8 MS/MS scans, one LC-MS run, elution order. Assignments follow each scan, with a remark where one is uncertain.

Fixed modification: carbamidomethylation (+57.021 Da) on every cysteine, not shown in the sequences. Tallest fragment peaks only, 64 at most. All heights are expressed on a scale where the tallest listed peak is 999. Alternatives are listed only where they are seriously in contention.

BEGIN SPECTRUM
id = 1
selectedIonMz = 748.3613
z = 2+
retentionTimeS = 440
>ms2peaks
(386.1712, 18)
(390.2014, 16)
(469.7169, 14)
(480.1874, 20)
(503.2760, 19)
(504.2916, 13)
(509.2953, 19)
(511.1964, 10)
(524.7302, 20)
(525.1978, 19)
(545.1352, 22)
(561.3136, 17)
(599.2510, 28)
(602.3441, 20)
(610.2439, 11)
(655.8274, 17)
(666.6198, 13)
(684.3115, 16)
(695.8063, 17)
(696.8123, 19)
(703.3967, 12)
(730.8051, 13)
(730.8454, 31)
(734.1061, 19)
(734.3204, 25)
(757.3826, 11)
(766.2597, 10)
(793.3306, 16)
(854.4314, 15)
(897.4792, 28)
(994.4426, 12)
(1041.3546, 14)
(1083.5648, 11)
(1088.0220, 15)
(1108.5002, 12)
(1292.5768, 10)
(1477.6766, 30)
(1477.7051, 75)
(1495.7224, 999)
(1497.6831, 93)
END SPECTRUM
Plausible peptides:
  GQGGNNAGHTVIAN[Deamidated]GK | 80%
Identified fragments:
prec: 1495.7224
b7: 599.2510
y9: 897.4792
y6: 602.3441
y5: 503.2760
y14^2: 655.8274
y4: 390.2014
b9: 793.3306
y7: 703.3967
b14: 1292.5768
b6-17: 511.1964

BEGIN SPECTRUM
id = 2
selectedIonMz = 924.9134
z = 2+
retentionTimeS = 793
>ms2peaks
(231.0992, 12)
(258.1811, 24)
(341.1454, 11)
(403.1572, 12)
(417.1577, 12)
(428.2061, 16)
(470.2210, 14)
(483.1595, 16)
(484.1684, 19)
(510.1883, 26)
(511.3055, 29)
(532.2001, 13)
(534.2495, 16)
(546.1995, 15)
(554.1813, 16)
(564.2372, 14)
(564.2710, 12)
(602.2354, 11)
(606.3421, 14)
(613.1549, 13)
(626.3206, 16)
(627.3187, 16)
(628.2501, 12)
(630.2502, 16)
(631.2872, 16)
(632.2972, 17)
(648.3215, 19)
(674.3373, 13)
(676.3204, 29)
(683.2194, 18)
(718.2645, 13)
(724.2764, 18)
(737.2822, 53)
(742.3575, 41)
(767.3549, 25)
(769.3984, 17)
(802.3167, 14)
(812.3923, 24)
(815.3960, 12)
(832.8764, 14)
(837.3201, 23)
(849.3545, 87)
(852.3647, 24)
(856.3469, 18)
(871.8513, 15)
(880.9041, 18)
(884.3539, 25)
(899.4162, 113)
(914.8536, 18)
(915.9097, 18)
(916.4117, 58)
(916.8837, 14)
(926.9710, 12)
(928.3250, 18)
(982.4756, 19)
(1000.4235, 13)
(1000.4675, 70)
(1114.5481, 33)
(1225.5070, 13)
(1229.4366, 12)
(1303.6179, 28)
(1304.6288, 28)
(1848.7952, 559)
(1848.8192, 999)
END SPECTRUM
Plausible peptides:
  GEETEW[Trp->Kynurenin]ITSADDHNIK | 90%
Identified fragments:
prec: 1848.8192
y8: 899.4162
b7: 849.3545
y9: 1000.4675
y11: 1303.6179
y11 isotope: 1304.6288
y13^2: 767.3549
y7: 812.3923
prec-18^2: 915.9097
y5: 626.3206
b5: 546.1995
b6-18: 718.2645
b4: 417.1577

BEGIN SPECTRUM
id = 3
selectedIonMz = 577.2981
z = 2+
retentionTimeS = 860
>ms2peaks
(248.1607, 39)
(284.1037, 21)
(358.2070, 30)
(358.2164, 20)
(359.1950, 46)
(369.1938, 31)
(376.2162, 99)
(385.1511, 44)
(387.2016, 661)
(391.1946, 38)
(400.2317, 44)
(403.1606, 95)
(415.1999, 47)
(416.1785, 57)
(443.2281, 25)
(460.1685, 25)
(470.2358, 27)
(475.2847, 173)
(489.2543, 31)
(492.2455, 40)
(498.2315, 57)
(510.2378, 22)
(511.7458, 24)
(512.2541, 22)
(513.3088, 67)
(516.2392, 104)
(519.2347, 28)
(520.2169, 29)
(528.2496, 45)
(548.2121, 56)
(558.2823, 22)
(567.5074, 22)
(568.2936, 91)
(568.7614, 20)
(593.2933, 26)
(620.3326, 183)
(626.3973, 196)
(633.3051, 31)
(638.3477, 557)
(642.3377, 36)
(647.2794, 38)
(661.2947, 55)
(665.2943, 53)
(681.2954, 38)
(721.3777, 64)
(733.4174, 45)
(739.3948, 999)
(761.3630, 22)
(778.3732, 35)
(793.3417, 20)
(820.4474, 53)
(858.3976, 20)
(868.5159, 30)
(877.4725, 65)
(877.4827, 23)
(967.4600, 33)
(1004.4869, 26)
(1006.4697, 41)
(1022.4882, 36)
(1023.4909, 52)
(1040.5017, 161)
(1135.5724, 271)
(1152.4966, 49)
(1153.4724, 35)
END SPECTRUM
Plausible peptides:
  IN[Ammonia-loss]GFTYVQTK | 70%
Identified fragments:
y6: 739.3948
a4: 387.2016
y5: 638.3477
y5-18: 620.3326
y4: 475.2847
y9: 1040.5017
b5: 516.2392
y3: 376.2162
int. N[Ammonia-loss]GFT: 403.1606
prec-18^2: 568.2936
y6-18: 721.3777
b5-18: 498.2315
b6-18: 661.2947
b4: 415.1999
y3-17: 359.1950
int. TYVQ: 492.2455
y2: 248.1607
int. YVQ: 391.1946
y9-18: 1022.4882
b7: 778.3732
y3-18: 358.2070
y9-18^2: 511.7458

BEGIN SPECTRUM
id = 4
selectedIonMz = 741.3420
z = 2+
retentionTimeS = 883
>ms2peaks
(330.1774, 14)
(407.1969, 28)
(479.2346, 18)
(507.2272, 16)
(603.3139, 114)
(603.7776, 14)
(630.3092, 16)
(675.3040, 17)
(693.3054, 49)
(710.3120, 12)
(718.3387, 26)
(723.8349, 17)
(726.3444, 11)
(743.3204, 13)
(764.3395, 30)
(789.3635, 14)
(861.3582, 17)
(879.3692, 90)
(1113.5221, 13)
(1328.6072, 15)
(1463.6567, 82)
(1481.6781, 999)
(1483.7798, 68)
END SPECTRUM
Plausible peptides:
  GPTNHWADPVEMK | 90%
Identified fragments:
prec: 1481.6781
y5: 603.3139
b8: 879.3692
b6: 693.3054
b7: 764.3395
y3: 407.1969
y6: 718.3387
a5: 479.2346
b8-18: 861.3582
b5: 507.2272

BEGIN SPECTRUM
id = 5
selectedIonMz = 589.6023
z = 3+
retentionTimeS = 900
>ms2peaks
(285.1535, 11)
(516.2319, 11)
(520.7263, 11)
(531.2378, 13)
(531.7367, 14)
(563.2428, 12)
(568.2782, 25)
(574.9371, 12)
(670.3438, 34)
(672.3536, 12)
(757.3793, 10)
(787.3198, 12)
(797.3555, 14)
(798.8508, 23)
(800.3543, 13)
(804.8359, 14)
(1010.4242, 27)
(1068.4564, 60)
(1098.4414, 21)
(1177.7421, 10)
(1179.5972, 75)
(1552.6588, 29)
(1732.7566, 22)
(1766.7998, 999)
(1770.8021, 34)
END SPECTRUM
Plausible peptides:
  GINYVDPVNSPETPAR and a calcium ion in place of two protons (+37.947 Da), position not fixed by the fragments | 40%
Identified fragments:
prec: 1766.7998
y6: 670.3438
b9: 1010.4242
y14^2: 798.8508
b3: 285.1535
y7: 757.3793

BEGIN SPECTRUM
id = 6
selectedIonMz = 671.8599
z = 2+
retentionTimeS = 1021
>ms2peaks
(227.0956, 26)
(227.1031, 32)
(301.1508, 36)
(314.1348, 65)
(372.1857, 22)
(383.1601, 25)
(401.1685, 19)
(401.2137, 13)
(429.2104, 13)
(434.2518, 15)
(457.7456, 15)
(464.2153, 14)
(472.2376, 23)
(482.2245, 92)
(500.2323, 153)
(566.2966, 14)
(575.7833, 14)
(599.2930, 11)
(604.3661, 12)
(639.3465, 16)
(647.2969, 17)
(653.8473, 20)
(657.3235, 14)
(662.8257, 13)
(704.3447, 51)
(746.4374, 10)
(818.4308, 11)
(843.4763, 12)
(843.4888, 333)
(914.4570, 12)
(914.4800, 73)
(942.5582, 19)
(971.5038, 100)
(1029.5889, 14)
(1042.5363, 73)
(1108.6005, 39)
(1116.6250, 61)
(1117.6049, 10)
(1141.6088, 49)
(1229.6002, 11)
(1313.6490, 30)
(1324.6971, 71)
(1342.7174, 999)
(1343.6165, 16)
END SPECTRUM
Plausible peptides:
  PESSVPAAAVSSIK | 90%
Identified fragments:
prec: 1342.7174
y9: 843.4888
b5: 500.2323
b5-18: 482.2245
b3: 314.1348
y12: 1116.6250
b2: 227.1031
b4-18: 383.1601
a5: 472.2376
b4: 401.1685
y10: 942.5582
y11: 1029.5889
y6: 604.3661
y8: 746.4374

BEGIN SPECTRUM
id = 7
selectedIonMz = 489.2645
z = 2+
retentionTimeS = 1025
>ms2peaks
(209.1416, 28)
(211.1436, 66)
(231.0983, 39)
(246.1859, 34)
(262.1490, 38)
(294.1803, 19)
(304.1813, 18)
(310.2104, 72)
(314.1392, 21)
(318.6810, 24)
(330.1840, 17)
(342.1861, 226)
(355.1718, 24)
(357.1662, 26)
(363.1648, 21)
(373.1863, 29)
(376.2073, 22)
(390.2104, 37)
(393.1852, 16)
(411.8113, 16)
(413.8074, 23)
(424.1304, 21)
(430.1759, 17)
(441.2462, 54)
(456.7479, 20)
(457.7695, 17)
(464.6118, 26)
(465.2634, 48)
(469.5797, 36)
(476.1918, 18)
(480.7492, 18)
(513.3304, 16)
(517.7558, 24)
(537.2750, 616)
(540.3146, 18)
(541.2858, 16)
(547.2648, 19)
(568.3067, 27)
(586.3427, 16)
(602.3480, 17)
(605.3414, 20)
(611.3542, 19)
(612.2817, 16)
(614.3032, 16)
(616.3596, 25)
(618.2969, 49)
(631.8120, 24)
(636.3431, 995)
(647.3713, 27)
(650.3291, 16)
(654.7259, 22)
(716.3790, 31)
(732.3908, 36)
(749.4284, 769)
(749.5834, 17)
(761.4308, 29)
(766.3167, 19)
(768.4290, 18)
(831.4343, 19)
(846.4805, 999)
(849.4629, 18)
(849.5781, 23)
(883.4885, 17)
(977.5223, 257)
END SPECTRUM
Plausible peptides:
  MPLVFQSR | 99%
Identified fragments:
y7: 846.4805
y5: 636.3431
y6: 749.4284
y4: 537.2750
prec: 977.5223
b3: 342.1861
int. PLV: 310.2104
int. PL: 211.1436
b4: 441.2462
y2: 262.1490
y3: 390.2104
y6-17: 732.3908
b6: 716.3790
y3-17: 373.1863
y5^2: 318.6810
int. FQS: 363.1648
prec-17^2: 480.7492

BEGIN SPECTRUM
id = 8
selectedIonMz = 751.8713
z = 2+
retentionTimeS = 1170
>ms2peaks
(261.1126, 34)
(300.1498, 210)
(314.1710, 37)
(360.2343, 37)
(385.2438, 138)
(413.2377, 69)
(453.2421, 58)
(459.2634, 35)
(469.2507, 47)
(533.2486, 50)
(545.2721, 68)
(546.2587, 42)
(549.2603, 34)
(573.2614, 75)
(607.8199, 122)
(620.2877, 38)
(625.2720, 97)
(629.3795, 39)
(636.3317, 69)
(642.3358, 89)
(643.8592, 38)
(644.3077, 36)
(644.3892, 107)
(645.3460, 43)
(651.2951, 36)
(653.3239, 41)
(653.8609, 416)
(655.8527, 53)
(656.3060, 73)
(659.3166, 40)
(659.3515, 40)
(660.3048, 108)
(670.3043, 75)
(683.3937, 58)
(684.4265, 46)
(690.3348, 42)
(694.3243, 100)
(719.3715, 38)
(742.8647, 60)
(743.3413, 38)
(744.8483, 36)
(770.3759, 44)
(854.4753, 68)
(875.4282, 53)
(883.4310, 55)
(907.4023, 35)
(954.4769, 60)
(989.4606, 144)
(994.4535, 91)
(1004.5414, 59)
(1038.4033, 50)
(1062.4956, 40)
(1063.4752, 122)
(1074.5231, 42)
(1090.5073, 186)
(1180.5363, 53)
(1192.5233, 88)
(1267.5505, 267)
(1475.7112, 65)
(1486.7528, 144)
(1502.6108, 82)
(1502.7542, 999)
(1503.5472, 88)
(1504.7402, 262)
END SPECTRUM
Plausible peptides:
  IADITDDTLN[Ammonia-loss]GMIK | 30%
Identified fragments:
b3: 300.1498
y10: 1090.5073
y9: 989.4606
a4: 385.2438
b4: 413.2377
y5: 545.2721
prec-18^2: 742.8647
y12-17^2: 651.2951

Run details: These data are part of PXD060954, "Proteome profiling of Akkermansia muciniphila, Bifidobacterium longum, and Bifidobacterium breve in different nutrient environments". Sample source (organism): Akkermansia muciniphila ATCC BAA-835. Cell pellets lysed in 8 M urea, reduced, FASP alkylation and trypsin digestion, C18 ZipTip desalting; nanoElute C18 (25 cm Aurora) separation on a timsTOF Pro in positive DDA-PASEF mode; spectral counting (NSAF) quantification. Proteins were subjected to digestion with trypsin. The mass spectrometer was timsTOF Pro.